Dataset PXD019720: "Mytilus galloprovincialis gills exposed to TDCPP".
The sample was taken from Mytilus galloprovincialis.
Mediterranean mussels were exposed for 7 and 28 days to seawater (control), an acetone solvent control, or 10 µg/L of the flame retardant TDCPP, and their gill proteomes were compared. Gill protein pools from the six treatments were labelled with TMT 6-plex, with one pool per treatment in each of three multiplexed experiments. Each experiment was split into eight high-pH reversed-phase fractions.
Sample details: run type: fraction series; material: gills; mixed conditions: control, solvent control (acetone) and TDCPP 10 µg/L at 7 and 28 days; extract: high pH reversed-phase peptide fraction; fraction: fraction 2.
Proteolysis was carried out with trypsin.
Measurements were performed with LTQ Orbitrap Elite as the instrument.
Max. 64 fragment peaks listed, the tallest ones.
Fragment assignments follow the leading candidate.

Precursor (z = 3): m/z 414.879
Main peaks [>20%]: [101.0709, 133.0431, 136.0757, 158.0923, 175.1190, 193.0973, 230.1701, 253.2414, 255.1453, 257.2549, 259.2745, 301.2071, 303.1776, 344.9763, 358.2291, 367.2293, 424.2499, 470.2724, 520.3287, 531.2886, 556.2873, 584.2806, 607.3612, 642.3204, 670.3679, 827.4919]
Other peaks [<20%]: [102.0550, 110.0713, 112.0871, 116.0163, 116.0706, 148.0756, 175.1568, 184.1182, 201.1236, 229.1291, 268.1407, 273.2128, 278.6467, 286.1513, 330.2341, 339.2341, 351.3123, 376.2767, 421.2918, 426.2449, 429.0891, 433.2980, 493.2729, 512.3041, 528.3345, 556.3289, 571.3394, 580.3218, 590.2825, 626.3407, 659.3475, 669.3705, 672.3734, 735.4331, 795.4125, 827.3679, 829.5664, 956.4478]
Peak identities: {"175.12": "y(1) +R", "303.18": "y(3) +GA", "531.29": "y(5) +DI", "659.35": "y(6) +Q", "367.23": "b(1) +(tmt)-H", "184.12": "b(1)^2", "424.25": "b(2) +G", "584.28": "b(3) +C(cam)", "827.37": "b(5) +QD", "158.09": "y(1)-17", "229.13": "y(2)-17", "286.15": "y(3)-17", "642.32": "y(6)-17", "339.23": "a(1)", "556.29": "a(3)", "101.07": "imm(Q)", "110.07": "imm(H)", "112.09": "imm(R-17)", "133.04": "imm(C(cam))", "230.17": "cleaved tag"}
Suggested sequence: (tmt)-HGC(cam)QDIGAR
Posterior probability: 99%
Mods: a TMT 6/10/11-plex tag on the N-terminus and carbamidomethylation on C3; Chemical formula: C47[13C]4H84N17[15N]O16S; Explained intensity: 42%; Backbone bonds with an ion: 7 of 8; Protein: IMP dehydrogenase (MGAL_10B030370, A0A8B6DU64); Measured neutral mass: 1241.615 Da; Residues whose order the peaks leave open: G7-A8